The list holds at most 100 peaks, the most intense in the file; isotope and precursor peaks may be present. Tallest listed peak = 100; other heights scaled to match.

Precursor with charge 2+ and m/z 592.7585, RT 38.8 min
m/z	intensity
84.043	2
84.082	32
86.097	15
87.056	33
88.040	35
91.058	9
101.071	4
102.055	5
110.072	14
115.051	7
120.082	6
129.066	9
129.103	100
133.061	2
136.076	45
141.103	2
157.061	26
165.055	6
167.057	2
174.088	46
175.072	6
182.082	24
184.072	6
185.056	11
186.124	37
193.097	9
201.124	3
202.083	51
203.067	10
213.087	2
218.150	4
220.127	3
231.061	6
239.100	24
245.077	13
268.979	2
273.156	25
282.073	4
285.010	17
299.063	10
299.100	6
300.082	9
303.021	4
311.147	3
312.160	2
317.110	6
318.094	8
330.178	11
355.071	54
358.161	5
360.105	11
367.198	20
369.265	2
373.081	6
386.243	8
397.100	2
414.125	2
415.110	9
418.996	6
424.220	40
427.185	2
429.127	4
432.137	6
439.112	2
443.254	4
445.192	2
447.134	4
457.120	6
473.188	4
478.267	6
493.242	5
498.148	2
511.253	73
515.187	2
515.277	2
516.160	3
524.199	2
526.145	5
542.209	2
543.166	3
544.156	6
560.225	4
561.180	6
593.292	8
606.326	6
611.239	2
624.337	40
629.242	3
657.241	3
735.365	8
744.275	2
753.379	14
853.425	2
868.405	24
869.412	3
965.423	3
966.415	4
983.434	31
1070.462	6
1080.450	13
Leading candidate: NSDDELSGKGY
Conf.: 0.99
PTMs: none; Theoretical neutral mass: 1183.4993 Da; Precursor mass error: +2.6 ppm; Share of listed intensity explained: 68%; Backbone bonds with an ion: 10 of 10; From protein: TATA element modulatory factor (TMF1, P82094); Neutral mass: 1183.502 Da; Order not fixed by the main ion series: none
Fragment matches: y5 = 511.253; b2 = 202.083; a2 = 174.088; immonium Y = 136.076; y4 = 424.220; y6 = 624.337; int. GK = 186.124; immonium D = 88.040; a1 = 87.056; immonium K-NH3 = 84.082; y9 = 983.434; int. SGK = 273.156; y8 = 868.405; y2 = 239.100; y1 = 182.082; y3 = 367.198; immonium L/I = 86.097; y7 = 753.379; int. DE = 245.077; b2-NH3 = 185.056; int. SGKG = 330.178; int. DDE = 360.105; int. SD = 203.067; b4-NH3 = 415.110; b3-NH3 = 300.082; int. SDD = 318.094; y7-H2O = 735.365; int. LSGK = 386.243; b4 = 432.137; b2-H2O = 184.072; y10 = 1070.462; y6-H2O = 606.326; int. SD-CO = 175.072; b3 = 317.110; b3-H2O = 299.100; b5 = 561.180; b5-NH3 = 544.156; int. DD = 231.061; immonium E = 102.055; y5-H2O = 493.242; int. DEL = 358.161; y9-NH3 = 966.415; int. SDDE = 447.134; int. DDEL = 473.188; int. LS = 201.124; y9-H2O = 965.423; b6-NH3 = 657.241; b5-H2O = 543.166; y8 M+1 = 869.412; immonium E-H2O = 84.043; int. DELS = 445.192; b7-NH3 = 744.275; b4-H2O = 414.125

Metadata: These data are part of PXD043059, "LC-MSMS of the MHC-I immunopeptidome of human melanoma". Organism: Homo sapiens. Sample conditions: extract: MHC class I immunoprecipitated peptides. The samples were not digested with a protease. MS/MS acquired on orbitrap.